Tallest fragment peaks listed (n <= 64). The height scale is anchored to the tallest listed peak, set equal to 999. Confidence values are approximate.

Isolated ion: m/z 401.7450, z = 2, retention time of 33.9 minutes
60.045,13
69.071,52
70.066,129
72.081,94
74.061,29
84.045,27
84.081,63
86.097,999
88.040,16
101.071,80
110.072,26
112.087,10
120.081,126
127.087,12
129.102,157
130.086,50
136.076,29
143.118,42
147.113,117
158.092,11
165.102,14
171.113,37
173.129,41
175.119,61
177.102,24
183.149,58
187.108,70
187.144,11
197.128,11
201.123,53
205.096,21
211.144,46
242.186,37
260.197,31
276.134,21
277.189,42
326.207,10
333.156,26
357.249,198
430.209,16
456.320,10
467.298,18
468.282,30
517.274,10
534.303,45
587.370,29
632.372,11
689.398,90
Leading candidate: IGFQPIK
Confidence: confident, 99%
Modifications: none
Monoisotopic mass: 801.4749 Da
Cleavages seen: 5 of 6
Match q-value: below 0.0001
Taxon: Phaeodactylum tricornutum
Precursor neutral mass: 801.475 Da
Residues the ladder does not order: F3-Q4
Ion assignments: 147.113 y1, 260.197 y2, 357.249 y3, 632.372 y5, 689.398 y6, 171.113 b2, 129.102 y1-H2O, 130.086 y1-NH3, 242.186 y2-H2O, 467.298 y4-H2O, 468.282 y4-NH3, 143.118 a2, 177.102 int GF-CO, 183.149 int PI-CO, 205.096 int GF, 211.144 int PI, 276.134 int FQ, 333.156 int GFQ, 430.209 int GFQP, 70.066 imm(P), 84.045 imm(Q-NH3), 84.081 imm(K-NH3), 86.097 imm(L/I), 101.071 imm(Q), 120.081 imm(F)

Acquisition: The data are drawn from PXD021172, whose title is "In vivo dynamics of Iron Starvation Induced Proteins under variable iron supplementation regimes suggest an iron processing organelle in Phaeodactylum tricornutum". Sample: Phaeodactylum tricornutum. Experimental condition: material: cells. Proteolysis was carried out with trypsin. The instrument used was Q Exactive Plus.